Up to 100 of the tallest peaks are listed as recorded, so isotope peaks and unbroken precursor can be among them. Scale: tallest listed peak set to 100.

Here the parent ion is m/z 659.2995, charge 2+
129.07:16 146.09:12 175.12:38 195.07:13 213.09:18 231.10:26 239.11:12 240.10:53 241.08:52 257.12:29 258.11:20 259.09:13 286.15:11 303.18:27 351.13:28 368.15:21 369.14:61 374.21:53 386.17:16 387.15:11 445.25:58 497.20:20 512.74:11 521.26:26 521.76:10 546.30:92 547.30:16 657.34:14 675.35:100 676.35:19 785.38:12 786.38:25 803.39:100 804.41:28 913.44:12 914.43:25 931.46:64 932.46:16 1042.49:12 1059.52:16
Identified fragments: y1 +R at 175.12; y2 +Q at 303.18; y3 +A at 374.21; y4 +A at 445.25; y5 +T at 546.30; y6 +E at 675.35; y7 +Q at 803.39; y8 +Q at 931.46; y9 +Q at 1059.52; b2 +EE at 259.09; b3 +Q at 387.15; y2-NH3 at 286.15; y6-H2O at 657.34; y7-H2O at 785.38; y7-NH3 at 786.38; y8-H2O at 913.44; y8-NH3 at 914.43; y9-NH3 at 1042.49; y9-H2O++ at 521.26; b2-H2O at 241.08; b3-H2O at 369.14; b4-H2O at 497.20; a2 at 231.10; internal EQ-H2O at 240.10; internal QQ at 257.12; internal EQ at 258.11; internal EQQ-H2O at 368.15; internal EQQ at 386.17; y9-H2O++ iso1 at 521.76; y5 iso1 at 547.30; y6 iso1 at 676.35; y8 iso1 at 932.46
Peptide call: EEQQQETAAQR
Chance of being right: 0.99
Molecular formula: C51H84N18O23
Calculated mass: 1316.5957 Da
Precursor error: -8.5 ppm
Intensity explained: 89%
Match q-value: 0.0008
Taxon: Rattus norvegicus
Order not shown by the fragments: none

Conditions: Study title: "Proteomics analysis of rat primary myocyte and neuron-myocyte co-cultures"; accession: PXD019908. The sample material stems from Rattus norvegicus. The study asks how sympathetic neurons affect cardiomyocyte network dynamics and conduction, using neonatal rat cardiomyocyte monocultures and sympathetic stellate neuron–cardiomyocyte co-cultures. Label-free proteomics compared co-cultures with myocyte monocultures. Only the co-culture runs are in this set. Sample details: material: neonatal cardiomyocyte and sympathetic neuron co-culture cells; treatment: co-culture with sympathetic stellate neurons. Digestion was done with trypsin. MS/MS acquired on Q Exactive.